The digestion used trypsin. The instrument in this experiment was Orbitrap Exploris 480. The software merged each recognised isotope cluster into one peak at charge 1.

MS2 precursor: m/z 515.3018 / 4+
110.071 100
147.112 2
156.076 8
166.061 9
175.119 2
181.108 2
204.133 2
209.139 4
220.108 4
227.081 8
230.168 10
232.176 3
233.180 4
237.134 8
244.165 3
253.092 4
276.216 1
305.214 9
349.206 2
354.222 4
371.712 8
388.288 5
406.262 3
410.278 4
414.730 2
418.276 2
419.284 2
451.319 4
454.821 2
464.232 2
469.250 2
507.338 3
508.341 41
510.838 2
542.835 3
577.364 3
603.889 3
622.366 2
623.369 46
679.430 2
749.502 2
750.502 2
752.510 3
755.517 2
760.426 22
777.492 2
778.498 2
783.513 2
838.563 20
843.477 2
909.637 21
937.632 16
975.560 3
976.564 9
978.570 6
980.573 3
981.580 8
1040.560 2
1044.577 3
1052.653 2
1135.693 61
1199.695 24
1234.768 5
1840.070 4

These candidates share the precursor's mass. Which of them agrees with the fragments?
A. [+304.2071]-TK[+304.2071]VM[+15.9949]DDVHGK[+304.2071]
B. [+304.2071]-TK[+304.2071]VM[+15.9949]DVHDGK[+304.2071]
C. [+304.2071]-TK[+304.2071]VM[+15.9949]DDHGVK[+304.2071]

It's B: [+304.2071]-TK[+304.2071]VM[+15.9949]DVHDGK[+304.2071]. For the b and y ions, the match counts are 7 for A, 9 for B and 6 for C.

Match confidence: 0.99
Explained peaks: Imm-H (110.071), int(VH-28) (209.139), int(VH) (237.134), int(HD) (253.092), whole tag (305.214), y4-18^2 (371.712), b1 (406.262), y1 (451.319), y2 (508.341), b4^2 (542.835), y3 (623.369), y4 (760.426), b2 (838.563), a3 (909.637), b3 (937.632), b5-64 (1135.693), b5 (1199.695), b6-64 (1234.768)